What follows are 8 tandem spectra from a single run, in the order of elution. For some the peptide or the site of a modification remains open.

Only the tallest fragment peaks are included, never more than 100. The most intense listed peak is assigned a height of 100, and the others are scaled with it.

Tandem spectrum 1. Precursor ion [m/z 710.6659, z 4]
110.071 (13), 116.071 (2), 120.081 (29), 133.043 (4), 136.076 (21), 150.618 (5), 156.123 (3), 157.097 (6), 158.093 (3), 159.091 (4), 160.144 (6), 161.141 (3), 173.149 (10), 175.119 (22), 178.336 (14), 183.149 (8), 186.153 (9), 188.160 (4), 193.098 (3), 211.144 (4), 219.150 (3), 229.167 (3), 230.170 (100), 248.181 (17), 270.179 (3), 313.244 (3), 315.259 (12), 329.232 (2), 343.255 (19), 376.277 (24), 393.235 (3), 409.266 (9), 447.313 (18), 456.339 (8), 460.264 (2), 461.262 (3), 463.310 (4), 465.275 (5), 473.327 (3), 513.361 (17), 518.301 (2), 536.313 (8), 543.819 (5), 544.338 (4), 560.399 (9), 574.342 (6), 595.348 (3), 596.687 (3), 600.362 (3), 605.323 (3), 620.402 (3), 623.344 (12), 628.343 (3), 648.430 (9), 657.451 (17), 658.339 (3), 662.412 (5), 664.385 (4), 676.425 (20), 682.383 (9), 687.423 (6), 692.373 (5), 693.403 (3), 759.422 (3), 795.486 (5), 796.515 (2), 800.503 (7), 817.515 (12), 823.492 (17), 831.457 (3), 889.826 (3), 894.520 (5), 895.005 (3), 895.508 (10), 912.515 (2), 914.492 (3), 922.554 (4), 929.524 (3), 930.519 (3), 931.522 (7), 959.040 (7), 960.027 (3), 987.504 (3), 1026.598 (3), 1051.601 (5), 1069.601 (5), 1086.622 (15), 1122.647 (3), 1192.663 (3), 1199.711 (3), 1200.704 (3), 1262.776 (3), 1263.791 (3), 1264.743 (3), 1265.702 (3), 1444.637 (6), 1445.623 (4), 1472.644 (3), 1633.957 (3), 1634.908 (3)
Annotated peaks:
175.12 y(1)+
460.26 y(3)+
817.52 y(4)+
409.27 y(4)++
1086.62 y(7)+
543.82 y(7)++
1199.71 y(8)+
600.36 y(8)++
894.52 y(11)++
596.69 y(11)+++
959.04 y(12)++
343.26 b(1)+
456.34 b(2)+
513.36 b(3)+
676.43 b(4)+
823.49 b(5)+
922.55 b(6)+
1051.60 b(7)+
1122.65 b(8)+
158.09 y(1)-NH3+
800.50 y(4)-NH3+
1069.60 y(7)-NH3+
315.26 a(1)+
648.43 a(4)+
912.52 int PGDK[TMT6plex]WV
120.08 Imm-F
133.04 Imm-C(cam)
136.08 Imm-Y
159.09 Imm-W
230.17 whole tag
1200.70 y(8)+ 13C
Potential peptides:
1. [TMT6plex]-IIGYFVEAC[Carbamidomethyl]K[TMT6plex]LPGDK[TMT6plex]WVR isolated at M+1	firm, 99%
Modified residues: a TMT 6/10/11-plex tag on the N-terminus, carbamidomethylation on C9, a TMT 6/10/11-plex tag on K10 and a TMT 6/10/11-plex tag on K15
Molecular formula: C125[13C]12H215N28[15N]3O31S
Calculated mass: 2837.6235 Da
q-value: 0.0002

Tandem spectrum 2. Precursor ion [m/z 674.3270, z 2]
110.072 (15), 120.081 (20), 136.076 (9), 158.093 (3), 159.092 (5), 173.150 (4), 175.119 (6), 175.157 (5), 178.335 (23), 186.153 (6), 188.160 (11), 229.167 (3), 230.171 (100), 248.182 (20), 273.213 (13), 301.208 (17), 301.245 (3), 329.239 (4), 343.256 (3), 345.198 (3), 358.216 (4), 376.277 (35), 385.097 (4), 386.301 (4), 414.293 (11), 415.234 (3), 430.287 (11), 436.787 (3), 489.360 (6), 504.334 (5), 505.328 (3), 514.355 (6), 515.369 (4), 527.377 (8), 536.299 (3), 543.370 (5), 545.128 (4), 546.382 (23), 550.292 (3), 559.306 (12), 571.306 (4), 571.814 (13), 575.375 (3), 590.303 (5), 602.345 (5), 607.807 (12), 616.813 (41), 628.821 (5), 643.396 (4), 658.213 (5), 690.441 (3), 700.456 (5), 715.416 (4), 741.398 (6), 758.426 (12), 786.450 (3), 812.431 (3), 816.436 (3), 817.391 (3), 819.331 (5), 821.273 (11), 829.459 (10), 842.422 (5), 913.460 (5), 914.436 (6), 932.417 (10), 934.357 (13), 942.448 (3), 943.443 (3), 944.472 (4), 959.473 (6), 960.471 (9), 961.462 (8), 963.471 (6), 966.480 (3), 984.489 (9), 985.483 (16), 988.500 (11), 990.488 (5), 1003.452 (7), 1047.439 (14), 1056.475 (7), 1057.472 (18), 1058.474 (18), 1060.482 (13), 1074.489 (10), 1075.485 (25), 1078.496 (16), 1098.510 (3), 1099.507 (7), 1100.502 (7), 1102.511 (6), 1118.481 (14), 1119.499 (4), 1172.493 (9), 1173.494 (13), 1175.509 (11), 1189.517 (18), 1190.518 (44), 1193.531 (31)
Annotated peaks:
385.10 y(4)+
545.13 y(5)+
658.21 y(6)+
821.27 y(7)+
934.36 y(8)+
1047.44 y(9)+
301.21 b(1)+
414.29 b(2)+
527.38 b(3)+
690.44 b(4)+
273.21 a(1)+
386.30 a(2)+
136.08 Imm-Y
230.17 whole tag
Potential peptides:
1. [TMT6plex]-ALLYLC[Carbamidomethyl]GGDD plus a sodium ion in place of a proton (+21.982 Da), site not determined	tentative, 40%

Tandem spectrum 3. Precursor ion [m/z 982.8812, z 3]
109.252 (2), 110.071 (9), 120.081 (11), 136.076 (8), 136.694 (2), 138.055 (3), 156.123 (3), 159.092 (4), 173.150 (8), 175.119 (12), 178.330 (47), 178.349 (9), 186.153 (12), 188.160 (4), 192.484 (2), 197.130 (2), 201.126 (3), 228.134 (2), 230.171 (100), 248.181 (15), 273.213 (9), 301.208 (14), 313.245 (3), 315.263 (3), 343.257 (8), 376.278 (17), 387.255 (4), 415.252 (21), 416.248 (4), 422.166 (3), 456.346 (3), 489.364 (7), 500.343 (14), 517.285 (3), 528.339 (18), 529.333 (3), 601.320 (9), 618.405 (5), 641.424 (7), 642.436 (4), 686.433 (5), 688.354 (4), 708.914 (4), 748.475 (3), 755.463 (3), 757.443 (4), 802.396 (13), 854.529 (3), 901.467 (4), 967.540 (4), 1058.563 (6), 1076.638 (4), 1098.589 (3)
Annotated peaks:
376.28 y(1)+
489.36 y(2)+
618.41 y(3)+
967.54 y(6)+
1098.59 y(7)+
301.21 b(1)+
415.25 b(2)+
528.34 b(3)+
641.42 b(4)+
755.46 b(5)+
1058.56 b(8)+
273.21 a(1)+
387.26 a(2)+
500.34 a(3)+
136.08 Imm-Y
230.17 whole tag
Potential peptides:
1. [TMT6plex]-ANLINTSDK[TMT6plex]LYRMGYEELK[TMT6plex] isolated at M+1	tentative, 60%
2. [TMT6plex]-ANLIN[Deamidated]TSDK[TMT6plex]LYRMGYEELK[TMT6plex]	speculative, 25%
Deamidation and a 13C precursor both add about 1 Da.

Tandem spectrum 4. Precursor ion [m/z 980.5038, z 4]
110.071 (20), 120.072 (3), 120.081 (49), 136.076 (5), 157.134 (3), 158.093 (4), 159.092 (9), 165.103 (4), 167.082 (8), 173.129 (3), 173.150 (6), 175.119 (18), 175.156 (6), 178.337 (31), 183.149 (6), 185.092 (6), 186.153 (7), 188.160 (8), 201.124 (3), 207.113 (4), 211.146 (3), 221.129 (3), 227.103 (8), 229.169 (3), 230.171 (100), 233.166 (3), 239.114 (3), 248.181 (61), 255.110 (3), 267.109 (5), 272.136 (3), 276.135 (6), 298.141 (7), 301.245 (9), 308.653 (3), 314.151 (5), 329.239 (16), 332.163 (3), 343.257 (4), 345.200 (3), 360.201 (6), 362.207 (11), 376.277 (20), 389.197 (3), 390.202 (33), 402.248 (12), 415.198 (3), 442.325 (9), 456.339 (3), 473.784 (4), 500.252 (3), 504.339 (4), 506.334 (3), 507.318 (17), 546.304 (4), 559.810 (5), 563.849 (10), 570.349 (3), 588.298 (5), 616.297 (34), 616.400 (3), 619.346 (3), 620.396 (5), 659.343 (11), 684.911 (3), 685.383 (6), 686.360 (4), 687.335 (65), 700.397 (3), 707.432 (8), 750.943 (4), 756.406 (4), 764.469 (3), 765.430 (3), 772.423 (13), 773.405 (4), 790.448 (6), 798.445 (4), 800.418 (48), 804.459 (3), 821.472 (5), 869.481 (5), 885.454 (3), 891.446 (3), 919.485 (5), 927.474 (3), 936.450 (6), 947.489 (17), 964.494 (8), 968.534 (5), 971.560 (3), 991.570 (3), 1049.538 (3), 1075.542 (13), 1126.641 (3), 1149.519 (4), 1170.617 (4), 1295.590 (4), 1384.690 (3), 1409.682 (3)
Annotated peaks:
175.12 y(1)+
402.25 y(3)+
1149.52 y(9)+
329.24 b(1)+
442.33 b(2)+
506.33 b(5)++
563.85 b(6)++
620.40 b(7)++
684.91 b(8)++
158.09 y(1)-NH3+
272.14 y(2)-NH3+
500.25 y(4)-NH3+
301.25 a(1)+
159.09 Imm-W
230.17 whole tag
Potential peptides:
1. [TMT6plex]-VLPK[TMT6plex]DDIEC[Carbamidomethyl]PLGWK[TMT6plex]WEDEEWSTDLNR isolated at M+1	good, 90%
Modified residues: a TMT 6/10/11-plex tag on the N-terminus, a TMT 6/10/11-plex tag on K4, carbamidomethylation on C9 and a TMT 6/10/11-plex tag on K14
Molecular formula: C168[13C]12H272N39[15N]3O53S
Calculated mass: 3916.9914 Da
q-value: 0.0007

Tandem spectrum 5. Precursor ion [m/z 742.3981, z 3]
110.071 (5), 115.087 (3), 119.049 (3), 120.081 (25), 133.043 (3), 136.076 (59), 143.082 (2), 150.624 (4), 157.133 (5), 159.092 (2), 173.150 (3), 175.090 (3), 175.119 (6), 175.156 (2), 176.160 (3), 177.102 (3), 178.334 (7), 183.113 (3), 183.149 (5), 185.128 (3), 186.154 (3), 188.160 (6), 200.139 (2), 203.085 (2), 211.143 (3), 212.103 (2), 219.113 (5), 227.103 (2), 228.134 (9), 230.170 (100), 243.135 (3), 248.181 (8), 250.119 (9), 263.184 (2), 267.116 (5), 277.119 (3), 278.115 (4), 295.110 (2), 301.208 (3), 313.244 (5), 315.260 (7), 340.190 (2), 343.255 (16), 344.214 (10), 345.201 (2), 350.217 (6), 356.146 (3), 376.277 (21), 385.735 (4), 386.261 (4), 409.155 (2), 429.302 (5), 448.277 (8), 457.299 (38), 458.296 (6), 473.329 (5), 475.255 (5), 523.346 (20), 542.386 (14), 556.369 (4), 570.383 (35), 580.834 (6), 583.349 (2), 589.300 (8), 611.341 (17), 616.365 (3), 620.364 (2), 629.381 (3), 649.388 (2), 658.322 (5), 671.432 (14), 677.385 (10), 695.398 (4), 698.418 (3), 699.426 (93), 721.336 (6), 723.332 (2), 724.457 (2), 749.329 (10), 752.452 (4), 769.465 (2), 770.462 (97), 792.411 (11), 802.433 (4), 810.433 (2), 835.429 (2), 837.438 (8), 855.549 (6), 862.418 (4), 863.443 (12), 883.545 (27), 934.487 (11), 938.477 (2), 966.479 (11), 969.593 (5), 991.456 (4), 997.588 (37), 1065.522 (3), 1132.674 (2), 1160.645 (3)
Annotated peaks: none made
Potential peptides: no confident match

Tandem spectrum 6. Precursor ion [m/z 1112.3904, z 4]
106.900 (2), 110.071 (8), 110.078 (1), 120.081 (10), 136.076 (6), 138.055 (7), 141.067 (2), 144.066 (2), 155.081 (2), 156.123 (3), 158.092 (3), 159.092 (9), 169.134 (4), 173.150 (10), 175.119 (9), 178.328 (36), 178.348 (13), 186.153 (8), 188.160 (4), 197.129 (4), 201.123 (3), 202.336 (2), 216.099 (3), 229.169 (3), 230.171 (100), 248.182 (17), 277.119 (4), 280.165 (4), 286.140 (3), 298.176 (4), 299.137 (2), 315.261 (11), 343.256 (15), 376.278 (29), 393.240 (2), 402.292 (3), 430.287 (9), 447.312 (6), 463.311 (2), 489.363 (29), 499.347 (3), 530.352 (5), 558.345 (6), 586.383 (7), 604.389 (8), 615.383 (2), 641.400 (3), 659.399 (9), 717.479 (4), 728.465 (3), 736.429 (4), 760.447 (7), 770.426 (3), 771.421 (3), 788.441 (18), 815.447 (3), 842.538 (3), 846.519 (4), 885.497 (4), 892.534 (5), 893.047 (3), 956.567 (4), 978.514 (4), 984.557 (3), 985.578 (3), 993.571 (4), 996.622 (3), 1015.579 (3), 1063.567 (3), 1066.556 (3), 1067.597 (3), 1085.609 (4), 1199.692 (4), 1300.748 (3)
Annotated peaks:
376.28 y(1)+
489.36 y(2)+
604.39 y(3)+
717.48 y(4)+
846.52 y(5)+
993.57 y(6)+
343.26 b(1)+
430.29 b(2)+
558.35 b(3)+
659.40 b(4)+
788.44 b(5)+
885.50 b(6)+
984.56 b(7)+
1085.61 b(8)+
892.53 b(12)++
586.38 y(3)-H2O+
770.43 b(5)-H2O+
771.42 b(5)-NH3+
1067.60 b(8)-H2O+
315.26 a(1)+
402.29 a(2)+
530.35 a(3)+
760.45 a(5)+
956.57 a(7)+
280.17 int PVT-H2O
286.14 int DAV
298.18 int PVT
120.08 Imm-F
230.17 whole tag
Potential peptides:
1. [TMT6plex]-LSQTEPVTLIK[TMT6plex]DIENQTVLK[TMT6plex]DNDAVFEIDIK[TMT6plex] isolated at M+1	good, 95%
Modified residues: a TMT 6/10/11-plex tag on the N-terminus, a TMT 6/10/11-plex tag on K11, a TMT 6/10/11-plex tag on K20 and a TMT 6/10/11-plex tag on K31
Molecular formula: C188[13C]16H338N42[15N]4O62
Calculated mass: 4444.5128 Da
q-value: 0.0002

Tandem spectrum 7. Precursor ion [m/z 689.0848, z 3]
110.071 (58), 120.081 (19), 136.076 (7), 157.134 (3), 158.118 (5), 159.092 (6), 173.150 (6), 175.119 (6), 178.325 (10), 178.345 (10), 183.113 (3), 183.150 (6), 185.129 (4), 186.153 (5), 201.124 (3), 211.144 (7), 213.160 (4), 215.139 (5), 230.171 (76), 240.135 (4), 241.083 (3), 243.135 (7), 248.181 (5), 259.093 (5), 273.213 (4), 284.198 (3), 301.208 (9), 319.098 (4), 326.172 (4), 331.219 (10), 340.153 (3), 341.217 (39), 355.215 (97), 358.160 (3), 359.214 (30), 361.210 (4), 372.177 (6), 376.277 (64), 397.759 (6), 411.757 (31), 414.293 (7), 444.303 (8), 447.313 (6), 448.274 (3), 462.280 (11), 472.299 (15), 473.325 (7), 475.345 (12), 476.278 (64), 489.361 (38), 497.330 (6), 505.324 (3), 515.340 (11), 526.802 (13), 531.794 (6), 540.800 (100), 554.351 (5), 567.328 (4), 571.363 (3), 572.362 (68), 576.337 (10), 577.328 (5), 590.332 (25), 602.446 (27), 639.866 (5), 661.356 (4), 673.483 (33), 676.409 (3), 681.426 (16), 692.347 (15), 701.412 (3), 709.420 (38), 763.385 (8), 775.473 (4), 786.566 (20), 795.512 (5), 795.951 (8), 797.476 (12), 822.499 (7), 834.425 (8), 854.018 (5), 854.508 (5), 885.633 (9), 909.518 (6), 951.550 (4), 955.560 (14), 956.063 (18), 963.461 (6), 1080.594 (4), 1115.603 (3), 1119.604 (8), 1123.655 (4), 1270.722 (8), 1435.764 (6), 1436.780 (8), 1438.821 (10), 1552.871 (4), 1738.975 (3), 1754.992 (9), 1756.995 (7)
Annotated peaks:
376.28 y(1)+
475.35 y(2)+
909.52 y(6)+
1123.66 y(8)+
1270.72 y(9)+
797.48 y(12)++
854.02 y(13)++
359.21 b(1)+
472.30 b(2)+
795.51 b(5)+
331.22 a(1)+
444.30 a(2)+
120.08 Imm-F
230.17 whole tag
Potential peptides:
1. [TMT6plex]-ELPLIFITPLSDVK[TMT6plex] + a sodium ion in place of a proton (+21.982 Da) (site open)	tentative, 40%

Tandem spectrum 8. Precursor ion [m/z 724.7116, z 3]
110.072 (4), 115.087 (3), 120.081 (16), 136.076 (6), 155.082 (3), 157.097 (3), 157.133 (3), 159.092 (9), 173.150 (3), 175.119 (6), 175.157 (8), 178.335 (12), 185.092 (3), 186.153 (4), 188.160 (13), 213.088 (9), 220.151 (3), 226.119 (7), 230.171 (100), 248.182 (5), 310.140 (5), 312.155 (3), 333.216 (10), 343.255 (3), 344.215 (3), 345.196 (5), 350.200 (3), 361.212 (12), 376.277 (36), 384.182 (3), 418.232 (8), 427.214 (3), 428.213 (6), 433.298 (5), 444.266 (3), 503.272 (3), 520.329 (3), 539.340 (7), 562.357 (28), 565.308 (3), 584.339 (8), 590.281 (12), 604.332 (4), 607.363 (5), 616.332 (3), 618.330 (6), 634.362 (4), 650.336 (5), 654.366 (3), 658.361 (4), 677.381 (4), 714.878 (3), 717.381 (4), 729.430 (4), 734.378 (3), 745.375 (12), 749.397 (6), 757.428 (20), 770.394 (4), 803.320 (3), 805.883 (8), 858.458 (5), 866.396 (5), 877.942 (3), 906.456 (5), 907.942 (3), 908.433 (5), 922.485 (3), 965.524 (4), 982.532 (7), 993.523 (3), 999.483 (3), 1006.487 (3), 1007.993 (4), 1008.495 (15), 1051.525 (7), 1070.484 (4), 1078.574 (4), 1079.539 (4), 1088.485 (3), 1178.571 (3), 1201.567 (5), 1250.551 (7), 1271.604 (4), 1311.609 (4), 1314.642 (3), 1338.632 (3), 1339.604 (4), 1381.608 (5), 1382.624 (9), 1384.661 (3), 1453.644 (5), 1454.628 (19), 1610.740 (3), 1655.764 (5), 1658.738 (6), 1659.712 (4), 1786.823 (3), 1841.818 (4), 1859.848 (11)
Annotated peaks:
376.28 y(1)+
562.36 y(2)+
677.38 y(3)+
1088.49 y(6)+
1201.57 y(7)+
1314.64 y(8)+
877.94 y(12)++
906.46 y(13)++
361.21 b(1)+
418.23 b(2)+
616.33 b(4)+
745.38 b(5)+
858.46 b(6)+
1610.74 b(12)+
1070.48 y(6)-H2O+
770.39 y(10)-NH3++
333.22 a(1)+
717.38 a(5)+
159.09 Imm-W
230.17 whole tag
Potential peptides:
1. [TMT6plex]-MGPTELLIEMEDWK[TMT6plex] with a sodium ion in place of a proton (+21.982 Da) (unlocalised)	good, 90%

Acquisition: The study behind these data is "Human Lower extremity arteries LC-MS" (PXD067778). organism=Homo sapiens. The study screens proteins in lower extremity arteries from patients with type 2 diabetes and from non-diabetic controls to find therapeutic targets for diabetic vascular complications. Three diabetic and three control artery samples, obtained at amputation, were labelled with a 6-plex TMT and measured together in repeated injections. Lower extremity artery tissue from amputations; proteins digested and TMT6-labelled, pooled, analysed by LC-MS/MS on a TripleTOF 5600 with a 95 min gradient, two repeat injections. Sample details: material: lower extremity artery. The enzyme used for digestion was trypsin. Data were collected with HCD fragmentation on TripleTOF 5600.